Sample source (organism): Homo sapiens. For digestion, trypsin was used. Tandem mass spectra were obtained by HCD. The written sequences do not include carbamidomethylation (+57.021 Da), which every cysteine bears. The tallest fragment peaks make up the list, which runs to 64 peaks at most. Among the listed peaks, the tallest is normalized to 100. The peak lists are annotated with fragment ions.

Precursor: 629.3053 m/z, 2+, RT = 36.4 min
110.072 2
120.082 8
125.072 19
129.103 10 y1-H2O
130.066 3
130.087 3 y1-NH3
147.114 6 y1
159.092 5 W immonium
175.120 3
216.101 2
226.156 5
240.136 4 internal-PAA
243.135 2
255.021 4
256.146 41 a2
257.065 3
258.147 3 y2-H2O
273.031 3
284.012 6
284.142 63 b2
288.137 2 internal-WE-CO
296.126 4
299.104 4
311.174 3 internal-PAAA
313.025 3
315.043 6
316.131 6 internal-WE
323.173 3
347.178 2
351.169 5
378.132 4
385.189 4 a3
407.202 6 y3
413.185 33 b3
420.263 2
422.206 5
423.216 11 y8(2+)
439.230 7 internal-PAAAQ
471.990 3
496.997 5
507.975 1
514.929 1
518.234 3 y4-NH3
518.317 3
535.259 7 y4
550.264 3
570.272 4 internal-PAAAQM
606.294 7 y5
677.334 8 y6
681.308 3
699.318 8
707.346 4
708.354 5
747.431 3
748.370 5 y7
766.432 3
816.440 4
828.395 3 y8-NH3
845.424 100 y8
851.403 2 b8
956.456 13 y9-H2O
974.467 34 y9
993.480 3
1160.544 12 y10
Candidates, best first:
* PWEPAAAQMEK - near certain
Modifications: none
Calculated monoisotopic mass: 1256.5860 Da
Precursor error: +8.0 ppm
Bond coverage: 9 of 10
Protein: Breast cancer anti-estrogen resistance protein 3 (BCAR3, O75815)
Residues: 486-496
Taxon: Homo sapiens